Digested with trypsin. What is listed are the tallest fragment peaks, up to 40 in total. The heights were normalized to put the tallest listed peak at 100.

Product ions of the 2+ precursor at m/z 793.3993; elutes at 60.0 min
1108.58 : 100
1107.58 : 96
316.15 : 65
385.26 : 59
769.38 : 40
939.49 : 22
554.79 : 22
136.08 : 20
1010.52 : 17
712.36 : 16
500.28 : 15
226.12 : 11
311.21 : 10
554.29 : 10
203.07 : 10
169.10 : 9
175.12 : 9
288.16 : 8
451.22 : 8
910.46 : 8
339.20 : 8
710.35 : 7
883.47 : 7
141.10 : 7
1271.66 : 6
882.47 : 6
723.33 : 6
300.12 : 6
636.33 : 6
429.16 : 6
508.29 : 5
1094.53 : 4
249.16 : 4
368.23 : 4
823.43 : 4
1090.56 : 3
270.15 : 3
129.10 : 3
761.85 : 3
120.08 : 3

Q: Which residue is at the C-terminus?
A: R, that is, arginine.

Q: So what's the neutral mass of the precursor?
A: With 1.00728 as the proton mass, (m/z − 1.00728) × 2 = 1584.784 Da.

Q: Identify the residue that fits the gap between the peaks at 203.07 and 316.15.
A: Observed 113.08, residue mass 113.08, matched to leucine or isoleucine (L/I).

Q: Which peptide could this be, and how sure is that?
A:
1. SDLYPAGLGPDDPIR (confidence 99%)

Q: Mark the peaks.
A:
ion	m/z
y1 +R	175.12
y3 +PI	385.26
y4 +D	500.28
y6 +PD	712.36
y7 +G	769.38
y9 +GL	939.49
y10 +A	1010.52
y11 +P	1107.58
y11^2	554.29
b2 +SD	203.07
b3 +L	316.15
y3-NH3	368.23
a3	288.16
internal PA-CO	141.10
internal PA	169.10
internal PAG	226.12
internal PAGL	339.20
immonium Y	136.08
y11 iso1	1108.58